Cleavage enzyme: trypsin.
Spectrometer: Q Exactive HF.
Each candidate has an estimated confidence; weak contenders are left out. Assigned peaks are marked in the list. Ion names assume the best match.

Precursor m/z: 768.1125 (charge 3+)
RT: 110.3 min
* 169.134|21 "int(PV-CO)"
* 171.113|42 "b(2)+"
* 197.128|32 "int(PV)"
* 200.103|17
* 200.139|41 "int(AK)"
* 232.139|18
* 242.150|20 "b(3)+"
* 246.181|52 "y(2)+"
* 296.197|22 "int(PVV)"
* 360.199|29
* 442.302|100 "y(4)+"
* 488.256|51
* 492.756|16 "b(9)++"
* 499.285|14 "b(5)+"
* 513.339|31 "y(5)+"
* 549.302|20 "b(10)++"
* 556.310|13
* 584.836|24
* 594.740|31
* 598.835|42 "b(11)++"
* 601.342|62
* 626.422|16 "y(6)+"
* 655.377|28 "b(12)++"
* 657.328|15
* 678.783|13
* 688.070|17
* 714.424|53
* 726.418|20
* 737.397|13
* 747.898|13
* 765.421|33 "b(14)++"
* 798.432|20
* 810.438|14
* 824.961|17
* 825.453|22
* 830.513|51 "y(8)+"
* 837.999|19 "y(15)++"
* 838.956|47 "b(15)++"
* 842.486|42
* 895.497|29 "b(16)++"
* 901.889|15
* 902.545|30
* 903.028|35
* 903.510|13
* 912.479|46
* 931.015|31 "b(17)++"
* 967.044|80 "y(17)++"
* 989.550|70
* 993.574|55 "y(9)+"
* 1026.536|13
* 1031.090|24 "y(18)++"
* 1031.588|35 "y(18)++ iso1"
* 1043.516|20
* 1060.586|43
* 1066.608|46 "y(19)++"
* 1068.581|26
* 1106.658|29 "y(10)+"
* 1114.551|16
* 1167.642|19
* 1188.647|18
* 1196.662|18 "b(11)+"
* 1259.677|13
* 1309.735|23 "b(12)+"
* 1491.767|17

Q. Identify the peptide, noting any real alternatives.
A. GIAKEEAERLVIYGFLAPVVK
Reliability: firm
Another precursor seems to contribute: AGAKVEGIEGMAQAFQLIQQGR, 3+, precursor 768.07. Ions: b(3)+ (200.103); y(2)+ (232.139); y(3)+ (360.199); y(4)+ (488.256); b(6)+ (556.310); y(5)+ (601.342); y(6)+ (714.424); b(8)+ (726.418); y(7)+ (842.486); b(10)+ (912.479); y(8)+ (989.550); b(11)+ (1043.516); y(9)+ (1060.586); b(12)+ (1114.551); y(10)+ (1188.647); y(11)+ (1259.677)